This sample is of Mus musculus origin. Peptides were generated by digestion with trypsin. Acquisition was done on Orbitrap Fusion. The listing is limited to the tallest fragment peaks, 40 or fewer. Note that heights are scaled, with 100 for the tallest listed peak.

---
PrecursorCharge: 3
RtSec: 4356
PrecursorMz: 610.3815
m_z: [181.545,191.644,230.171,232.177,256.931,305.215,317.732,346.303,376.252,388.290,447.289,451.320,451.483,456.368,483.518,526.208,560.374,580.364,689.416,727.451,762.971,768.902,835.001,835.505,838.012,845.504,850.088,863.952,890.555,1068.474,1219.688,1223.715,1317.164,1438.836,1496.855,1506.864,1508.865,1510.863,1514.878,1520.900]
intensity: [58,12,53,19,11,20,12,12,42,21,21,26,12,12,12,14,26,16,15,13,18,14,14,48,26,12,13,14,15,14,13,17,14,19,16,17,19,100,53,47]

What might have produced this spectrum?
(tmtpro)-AALEK(tmtpro)QEK(tmtpro)
Match confidence: 99%

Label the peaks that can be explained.
376.252	b1
560.374	b3
451.320	y1
447.289	b2
305.215	intact tag
580.364	y2
689.416	b4
727.451	y7^2+

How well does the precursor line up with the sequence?
-0.7 ppm, based on a calculated m/z of 610.3819.

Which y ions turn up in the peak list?
y1, y2 and y7.

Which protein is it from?
Charged multivesicular body protein 2b (Chmp2b, Q8BJF9), residues 33 to 40.

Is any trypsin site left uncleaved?
The sequence shows 1: after K5.